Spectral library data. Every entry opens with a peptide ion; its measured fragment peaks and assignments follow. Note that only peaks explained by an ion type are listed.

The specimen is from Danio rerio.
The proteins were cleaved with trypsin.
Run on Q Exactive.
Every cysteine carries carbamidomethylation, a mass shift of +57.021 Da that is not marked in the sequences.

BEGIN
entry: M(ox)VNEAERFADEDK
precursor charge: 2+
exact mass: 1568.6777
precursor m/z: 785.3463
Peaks
129.102, 376 <y1-H2O>
130.086, 192 <y1-NH3>
147.113, 344 <y1>
219.116, 468 <a2>
247.110, 117 <b2>
262.139, 339 <y2>
361.152, 53 <b3>
373.171, 223 <y3-H2O>
391.182, 148 <y3>
506.210, 107 <y4>
577.248, 48 <y5>
662.292, 141 <y11++>
711.828, 52 <y12++>
724.313, 59 <y6>
753.345, 999 <prec-CH4SO++>
880.419, 85 <y7>
1000.481, 63 <b9-CH4SO>
1009.457, 61 <y8>
1064.483, 57 <b9>
1080.493, 161 <y9>
1115.509, 283 <b10-CH4SO>
1179.507, 144 <b10>
1209.536, 95 <y10>
1244.552, 131 <b11-CH4SO>
1305.564, 52 <y11-H2O>
1306.563, 71 <y11-NH3>
1308.553, 80 <b11>
1323.579, 312 <y11>
1359.586, 143 <b12-CH4SO>
1423.579, 70 <b12>
END
Assignment confidence: 0.99

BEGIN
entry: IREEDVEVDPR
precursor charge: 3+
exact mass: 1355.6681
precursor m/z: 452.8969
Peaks
102.055, 275 <imm. E>
175.119, 304 <y1>
191.118, 85 <b3-H2O++>
253.165, 43 <b2-NH3>
255.144, 46 <y2-NH3>
272.171, 999 <y2>
615.310, 55 <y5>
643.302, 647 <b5>
742.370, 128 <b6>
871.409, 88 <b7>
END
Assignment confidence: 0.99

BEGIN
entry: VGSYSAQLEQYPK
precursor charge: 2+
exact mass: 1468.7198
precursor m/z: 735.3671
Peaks
129.102, 240 <a2>
136.075, 999 <imm. Y>
145.060, 72 <int(GS)>
147.112, 206 <y1>
157.097, 386 <b2>
200.102, 368 <int(AQ)>
223.107, 460 <int(SY-CO)>
226.118, 234 <b3-H2O>
226.154, 165 <y2-H2O>
244.128, 398 <b3>
244.165, 819 <y2>
251.102, 194 <int(SY)>
287.134, 102 <int(SAQ)>
371.191, 143 <int(QLE)>
407.229, 367 <y3>
517.274, 87 <y4-H2O>
518.261, 105 <y4-NH3>
535.287, 201 <y4>
657.324, 74 <y11++>
664.329, 355 <y5>
777.412, 460 <y6>
887.465, 104 <y7-H2O>
888.443, 175 <y7-NH3>
905.470, 343 <y7>
976.507, 471 <y8>
1046.514, 92 <y9-NH3>
1063.540, 732 <y9>
1226.608, 112 <y10>
1370.657, 117 <y12>
END
Assignment confidence: 0.99